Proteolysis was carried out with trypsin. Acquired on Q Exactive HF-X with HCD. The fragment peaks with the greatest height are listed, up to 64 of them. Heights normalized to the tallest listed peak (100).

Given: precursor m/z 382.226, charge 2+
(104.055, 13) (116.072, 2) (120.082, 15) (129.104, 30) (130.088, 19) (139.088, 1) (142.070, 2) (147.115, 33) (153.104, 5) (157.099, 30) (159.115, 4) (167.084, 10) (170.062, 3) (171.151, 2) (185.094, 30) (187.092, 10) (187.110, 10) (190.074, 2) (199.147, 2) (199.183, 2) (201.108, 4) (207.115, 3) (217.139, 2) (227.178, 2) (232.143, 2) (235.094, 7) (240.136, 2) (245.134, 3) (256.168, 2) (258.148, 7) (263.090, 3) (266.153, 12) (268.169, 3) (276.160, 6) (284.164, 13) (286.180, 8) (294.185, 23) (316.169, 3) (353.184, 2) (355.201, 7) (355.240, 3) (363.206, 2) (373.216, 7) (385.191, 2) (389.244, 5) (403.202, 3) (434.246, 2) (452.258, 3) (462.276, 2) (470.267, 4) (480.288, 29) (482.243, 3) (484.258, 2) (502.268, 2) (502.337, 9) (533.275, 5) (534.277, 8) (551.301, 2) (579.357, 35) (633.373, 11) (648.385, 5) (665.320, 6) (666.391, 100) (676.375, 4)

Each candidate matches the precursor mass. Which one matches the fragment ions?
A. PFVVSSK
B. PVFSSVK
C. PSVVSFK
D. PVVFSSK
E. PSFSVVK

Option C. The number of matched b and y ions is 2 for A, 3 for B, 8 for C, 3 for D and 4 for E.

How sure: 98%
Fragment ions: 147.115 (y1); 294.185 (y2); 480.288 (y4); 579.357 (y5); 666.391 (y6); 185.094 (b2); 284.164 (b3); 470.267 (b5); 129.104 (y1-H2O); 130.088 (y1-NH3); 363.206 (y3-H2O); 462.276 (y4-H2O); 648.385 (y6-H2O); 167.084 (b2-H2O); 266.153 (b3-H2O); 452.258 (b5-H2O); 157.099 (a2); 256.168 (a3); 373.216 (prec-H2O(2+)); 159.115 (int SV-CO); 171.151 (int VV-CO); 187.110 (int SV); 199.147 (int VV); 268.169 (int SVV-H2O); 286.180 (int SVV); 120.082 (F immonium)